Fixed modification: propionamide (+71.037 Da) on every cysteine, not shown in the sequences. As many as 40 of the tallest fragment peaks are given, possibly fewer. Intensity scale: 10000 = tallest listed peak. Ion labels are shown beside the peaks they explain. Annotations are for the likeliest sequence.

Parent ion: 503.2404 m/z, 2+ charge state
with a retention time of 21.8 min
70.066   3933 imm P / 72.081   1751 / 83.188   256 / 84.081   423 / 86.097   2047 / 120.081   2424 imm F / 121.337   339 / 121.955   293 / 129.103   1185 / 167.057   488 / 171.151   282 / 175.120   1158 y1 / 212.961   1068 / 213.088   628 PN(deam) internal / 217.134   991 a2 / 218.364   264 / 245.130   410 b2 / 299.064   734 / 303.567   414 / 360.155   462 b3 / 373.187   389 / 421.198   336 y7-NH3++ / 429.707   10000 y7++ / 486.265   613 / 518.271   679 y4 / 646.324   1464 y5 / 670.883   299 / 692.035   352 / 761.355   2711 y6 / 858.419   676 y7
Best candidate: FPN(deam)QNQTR
Confidence: 99%
Modified residues: deamidation on N3
Theoretical neutral mass: 1004.4676 Da
Precursor neutral mass: 1004.466 Da

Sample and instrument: organism=Bos taurus. Recorded for this sample: strain: German Holstein; material: kidney cortex and medulla; medium: total mixed ration, 15% crude protein. Proteolysis: trypsin. The measurements were made on Q Exactive HF.